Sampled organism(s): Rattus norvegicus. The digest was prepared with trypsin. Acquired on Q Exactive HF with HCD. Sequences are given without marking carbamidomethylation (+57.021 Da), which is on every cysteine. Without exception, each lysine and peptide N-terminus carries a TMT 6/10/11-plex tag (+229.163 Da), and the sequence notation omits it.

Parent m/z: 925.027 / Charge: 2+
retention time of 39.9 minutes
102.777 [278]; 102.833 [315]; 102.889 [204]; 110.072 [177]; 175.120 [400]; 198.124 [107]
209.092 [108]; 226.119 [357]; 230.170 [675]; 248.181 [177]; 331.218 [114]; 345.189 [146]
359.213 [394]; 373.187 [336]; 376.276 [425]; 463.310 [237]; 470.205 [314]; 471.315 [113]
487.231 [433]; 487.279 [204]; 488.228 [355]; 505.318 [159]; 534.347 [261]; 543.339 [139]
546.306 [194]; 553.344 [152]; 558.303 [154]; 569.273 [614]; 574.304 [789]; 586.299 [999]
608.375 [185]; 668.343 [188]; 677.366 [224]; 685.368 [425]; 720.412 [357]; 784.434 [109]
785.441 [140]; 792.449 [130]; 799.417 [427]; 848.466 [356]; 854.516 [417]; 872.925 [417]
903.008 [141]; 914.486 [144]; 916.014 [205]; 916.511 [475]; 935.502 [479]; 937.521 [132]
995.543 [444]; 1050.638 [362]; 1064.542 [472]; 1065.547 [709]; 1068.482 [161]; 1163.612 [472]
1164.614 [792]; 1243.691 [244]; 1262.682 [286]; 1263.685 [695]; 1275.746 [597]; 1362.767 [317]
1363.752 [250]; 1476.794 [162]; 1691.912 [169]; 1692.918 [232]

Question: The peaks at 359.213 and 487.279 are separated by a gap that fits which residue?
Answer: Delta = 128.066; match: glutamine (Q) (residue mass 128.059).

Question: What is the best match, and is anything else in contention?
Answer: EQSPQPVPTLGPLTR
Estimated confidence: high

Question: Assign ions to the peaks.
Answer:
y_1: 175.120
cleaved tag: 230.170
a_1: 331.218
b_1: 359.213
b_2: 487.279
a_3: 546.306
b_3: 574.304
b_5: 799.417
y_8: 854.516
prec-H2O²⁺: 916.014
prec-NH3²⁺: 916.511
b_7: 995.543
y_10: 1050.638
y_12: 1275.746
y_13: 1362.767
b_11: 1363.752

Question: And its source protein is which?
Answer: Transmembrane prolyl 4-hydroxylase (P4htm, A6I372), residues 100 to 114.

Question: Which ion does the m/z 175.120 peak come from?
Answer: Ion y_1 is the peak at m/z 175.120: the last residue (R), charge 1+.

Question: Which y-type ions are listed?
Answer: y1, y8, y10, y12 and y13.

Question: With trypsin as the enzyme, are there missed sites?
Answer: Count: 0.